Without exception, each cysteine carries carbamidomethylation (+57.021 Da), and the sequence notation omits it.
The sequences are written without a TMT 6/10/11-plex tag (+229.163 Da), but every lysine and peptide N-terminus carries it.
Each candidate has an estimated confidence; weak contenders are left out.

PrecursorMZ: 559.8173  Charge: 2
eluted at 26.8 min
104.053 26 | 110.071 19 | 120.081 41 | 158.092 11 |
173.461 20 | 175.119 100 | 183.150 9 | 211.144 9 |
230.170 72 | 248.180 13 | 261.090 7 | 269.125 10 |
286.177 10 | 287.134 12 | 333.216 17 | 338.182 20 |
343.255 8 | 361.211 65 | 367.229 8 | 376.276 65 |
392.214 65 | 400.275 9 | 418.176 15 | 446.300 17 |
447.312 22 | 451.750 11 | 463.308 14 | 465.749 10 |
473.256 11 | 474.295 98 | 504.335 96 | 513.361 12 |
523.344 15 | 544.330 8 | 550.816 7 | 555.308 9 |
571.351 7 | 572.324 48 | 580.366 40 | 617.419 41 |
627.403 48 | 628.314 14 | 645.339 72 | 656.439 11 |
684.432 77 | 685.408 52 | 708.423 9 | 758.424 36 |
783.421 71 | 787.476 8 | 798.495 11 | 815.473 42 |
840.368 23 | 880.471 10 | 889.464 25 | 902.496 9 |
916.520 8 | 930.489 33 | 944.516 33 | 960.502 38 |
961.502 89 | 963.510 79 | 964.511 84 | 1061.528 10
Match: MIPLMER
Posterior probability: 0.99
PTMs: only the fixed ones; Formula: C46[13C]4H88N11[15N]O12S2; Calculated mass: 1117.6191 Da; Precursor error: +0.9 ppm; Intensity explained: 38%; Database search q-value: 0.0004; Protein: Dynein axonemal heavy chain 10 (DNAH10, Q8IVF4); Species: Homo sapiens; Residues the ladder does not order: none
Peak assignments: M immonium = 104.053 | y1-NH3 = 158.092 | y1 = 175.119 | whole tag = 230.170 | y2-NH3 = 287.134 | a1 = 333.216 | b1 = 361.211 | y3-NH3 = 418.176 | a2 = 446.300 | b2 = 474.295 | precursor-H2O 2+ = 550.816 | b3 = 571.351 | y5-NH3 = 628.314 | y5 = 645.339 | a4 = 656.439 | b4 = 684.432 | y6 = 758.424 | a5 = 787.476 | b5 = 815.473 | a6 = 916.520 | b6 = 944.516
Likely interfering peptide: ENVLIGDGAGFK (3+, m/z 559.99): y1 = 376.276 | b2 = 473.256 | y2 = 523.344 | b3 = 572.324 | y3 = 580.366 | b4 = 685.408 | y5 = 708.423 | b5 = 798.495 | y7 = 880.471

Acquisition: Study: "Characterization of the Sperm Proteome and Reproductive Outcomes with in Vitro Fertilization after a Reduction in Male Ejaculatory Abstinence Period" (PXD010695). The sample is from Homo sapiens. The protease here was trypsin. Instrument: Orbitrap Fusion; fragmentation: HCD.